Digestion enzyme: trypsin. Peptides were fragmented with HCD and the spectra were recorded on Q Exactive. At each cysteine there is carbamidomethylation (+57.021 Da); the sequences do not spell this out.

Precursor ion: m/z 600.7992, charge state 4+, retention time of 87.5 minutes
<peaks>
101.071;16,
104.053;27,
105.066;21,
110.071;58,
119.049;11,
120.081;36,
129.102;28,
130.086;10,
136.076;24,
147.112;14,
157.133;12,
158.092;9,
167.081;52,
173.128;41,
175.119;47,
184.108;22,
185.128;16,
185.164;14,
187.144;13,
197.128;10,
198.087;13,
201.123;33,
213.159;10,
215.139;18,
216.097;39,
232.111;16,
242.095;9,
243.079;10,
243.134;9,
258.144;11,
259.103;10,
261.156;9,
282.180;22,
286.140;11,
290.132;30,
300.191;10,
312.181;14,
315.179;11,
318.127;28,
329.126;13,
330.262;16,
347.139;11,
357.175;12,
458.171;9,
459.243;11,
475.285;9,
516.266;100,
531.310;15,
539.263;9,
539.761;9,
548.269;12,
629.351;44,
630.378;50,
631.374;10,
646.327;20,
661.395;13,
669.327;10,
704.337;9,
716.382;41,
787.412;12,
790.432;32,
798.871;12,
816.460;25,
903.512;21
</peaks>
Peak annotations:
a(1) 101.071
imm. M 104.053
imm. H 110.071
imm. F 120.081
y(1)-NH3 158.092
IS-CO internal 173.128
y(1) 175.119
TL-CO internal 187.144
TL-H2O internal 197.128
SQ-H2O internal 198.087
IS internal 201.123
TL internal 215.139
SQ internal 216.097
a(2) 232.111
b(2)-H2O 242.095
b(2)-NH3 243.079
IE internal 243.134
SLG internal 258.144
SGN internal 259.103
y(2) 312.181
y(5)^2 315.179
b(3)-H2O 329.126
b(3) 347.139
b(4)-NH3 458.171
y(3) 459.243
y(4) 516.266
b(10)-H2O^2 548.269
y(5) 629.351
b(12)-H2O^2 669.327
y(6) 716.382
y(7) 787.412
b(15)-NH3^2 798.871
Putative IDs:
1. QMSQISTLHSIESGNASLGFHR [probable, 90%]
Mods: none; Matched intensity: 55%; Backbone bonds with an ion: 8 of 21; Measured neutral mass: 2399.168 Da; Stretches of unproven order: Q1-S3, Q4-N15